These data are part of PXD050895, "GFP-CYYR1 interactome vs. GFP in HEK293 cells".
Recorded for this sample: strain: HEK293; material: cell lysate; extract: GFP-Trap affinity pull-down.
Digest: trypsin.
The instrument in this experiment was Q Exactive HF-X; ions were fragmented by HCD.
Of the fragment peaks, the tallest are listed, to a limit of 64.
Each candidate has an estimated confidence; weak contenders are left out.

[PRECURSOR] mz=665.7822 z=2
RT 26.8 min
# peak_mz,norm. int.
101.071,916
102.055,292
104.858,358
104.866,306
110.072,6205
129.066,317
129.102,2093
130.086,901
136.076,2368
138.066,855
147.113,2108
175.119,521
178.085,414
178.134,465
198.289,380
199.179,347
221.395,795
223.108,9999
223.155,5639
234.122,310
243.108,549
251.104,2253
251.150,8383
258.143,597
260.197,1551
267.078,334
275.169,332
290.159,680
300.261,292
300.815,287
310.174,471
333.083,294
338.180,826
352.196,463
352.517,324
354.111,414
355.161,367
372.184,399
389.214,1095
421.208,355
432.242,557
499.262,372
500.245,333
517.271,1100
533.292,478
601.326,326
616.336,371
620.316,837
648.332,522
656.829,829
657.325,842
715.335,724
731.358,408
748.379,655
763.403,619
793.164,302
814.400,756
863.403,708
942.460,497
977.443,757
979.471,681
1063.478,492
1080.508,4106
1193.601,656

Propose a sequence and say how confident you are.
SYCNDQSTGDIK, probability 99%

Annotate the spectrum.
{"147.113": "y1", "260.197": "y2", "432.242": "y4", "533.292": "y5", "620.316": "y6", "748.379": "y7", "863.403": "y8", "977.443": "y9", "251.104": "b2", "354.111": "b3", "129.102": "y1-H2O", "130.086": "y1-NH3", "731.358": "y7-NH3", "223.108": "a2", "333.083": "internal CND", "101.071": "imm(Q)", "136.076": "imm(Y)"}

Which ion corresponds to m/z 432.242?
The peak at m/z 432.242 is the ion y4, which here means the last 4 residues (GDIK), charge 1+.